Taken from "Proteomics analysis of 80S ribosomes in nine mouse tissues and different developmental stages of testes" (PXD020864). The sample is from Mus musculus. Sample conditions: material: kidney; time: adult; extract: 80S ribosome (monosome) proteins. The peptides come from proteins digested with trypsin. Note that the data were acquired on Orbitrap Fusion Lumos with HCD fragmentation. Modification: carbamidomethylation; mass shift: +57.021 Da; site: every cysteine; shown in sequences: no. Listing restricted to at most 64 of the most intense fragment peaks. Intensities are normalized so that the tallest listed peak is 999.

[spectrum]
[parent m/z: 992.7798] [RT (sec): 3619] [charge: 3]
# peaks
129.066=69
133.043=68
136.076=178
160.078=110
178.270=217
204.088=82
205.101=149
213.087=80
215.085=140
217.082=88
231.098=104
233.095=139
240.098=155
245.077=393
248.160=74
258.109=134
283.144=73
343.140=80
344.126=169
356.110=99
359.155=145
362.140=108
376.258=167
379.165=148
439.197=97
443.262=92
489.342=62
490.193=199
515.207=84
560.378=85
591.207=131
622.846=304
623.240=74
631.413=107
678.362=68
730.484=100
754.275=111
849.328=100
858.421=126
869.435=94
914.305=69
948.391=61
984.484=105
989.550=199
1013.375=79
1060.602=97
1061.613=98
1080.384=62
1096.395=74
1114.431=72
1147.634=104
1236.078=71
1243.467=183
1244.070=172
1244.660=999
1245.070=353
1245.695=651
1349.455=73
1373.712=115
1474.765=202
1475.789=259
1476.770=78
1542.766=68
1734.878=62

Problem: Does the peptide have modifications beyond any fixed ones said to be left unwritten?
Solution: No modifications to list.

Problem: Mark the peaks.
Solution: 129.066 = internal AG | 133.043 = C(cam) immonium | 136.076 = Y immonium | 205.101 = a2 | 213.087 = internal TE-H2O | 215.085 = b2-H2O | 231.098 = internal TE | 233.095 = b2 | 240.098 = internal EQ-H2O | 248.160 = y2 | 258.109 = internal EQ | 344.126 = b3-H2O | 359.155 = internal TEQ | 362.140 = b3 | 376.258 = y3 | 489.342 = y4 | 490.193 = b4 | 515.207 = internal PSAGSD | 560.378 = y5 | 591.207 = internal PMMCA | 622.846 = y13 2+ | 631.413 = y6 | 678.362 = y14-H2O 2+ | 730.484 = y7 | 754.275 = internal PMMCAY | 849.328 = b7 | 858.421 = y17-H2O 2+ | 984.484 = y19 2+ | 989.550 = y10 | 1060.602 = y11 | 1061.613 = y11 M+1 | 1080.384 = b9 | 1147.634 = y12 | 1243.467 = b10 | 1244.070 = y23 2+ | 1244.660 = y13 | 1373.712 = y14 | 1474.765 = y15

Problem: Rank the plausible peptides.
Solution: MTEQPMMCAYCVTEPSAGSDVAAIKTK, probability 99%

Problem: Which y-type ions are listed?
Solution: y2, y3, y4, y5, y6, y7, y10, y11, y12, y13, y14, y15, y19 and y23.